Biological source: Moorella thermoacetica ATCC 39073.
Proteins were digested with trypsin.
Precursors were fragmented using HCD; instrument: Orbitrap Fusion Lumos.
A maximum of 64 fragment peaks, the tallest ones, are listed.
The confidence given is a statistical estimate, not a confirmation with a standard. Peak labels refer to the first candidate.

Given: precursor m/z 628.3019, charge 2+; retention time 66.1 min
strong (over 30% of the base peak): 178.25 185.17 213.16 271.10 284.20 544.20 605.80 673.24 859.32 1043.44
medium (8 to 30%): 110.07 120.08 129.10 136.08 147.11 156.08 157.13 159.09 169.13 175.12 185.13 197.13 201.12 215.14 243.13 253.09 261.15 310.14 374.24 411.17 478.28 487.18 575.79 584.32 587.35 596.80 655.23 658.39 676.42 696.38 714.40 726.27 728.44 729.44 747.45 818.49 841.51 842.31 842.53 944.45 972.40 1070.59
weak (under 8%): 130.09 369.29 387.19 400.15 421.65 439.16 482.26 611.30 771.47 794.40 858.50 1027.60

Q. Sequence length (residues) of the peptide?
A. Residue count: 11.

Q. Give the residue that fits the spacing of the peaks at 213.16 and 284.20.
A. The separation is 71.04, consistent with alanine (A) at residue mass 71.04.

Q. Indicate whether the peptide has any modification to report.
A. No, none to report.

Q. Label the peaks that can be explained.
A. 271.10 = y2 +HD, 400.15 = y3 +E, 487.18 = y4 +S, 544.20 = y5 +G, 673.24 = y6 +E, 859.32 = y7 +W, 972.40 = y8 +I, 1043.44 = y9 +A, 213.16 = b2 +VL, 284.20 = b3 +A, 253.09 = y2-H2O, 655.23 = y6-H2O, 185.17 = a2, 157.13 = internal LA-CO, 185.13 = internal LA, 110.07 = imm(H), 159.09 = imm(W)

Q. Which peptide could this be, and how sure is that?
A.
1. VLAIWEGSEHD (confident)
Probable second peptide in the scan: DADHAAALFGLR (2+), giving 175.12 = y1, 439.16 = b4, 676.42 = y6, 747.45 = y7, 818.49 = y8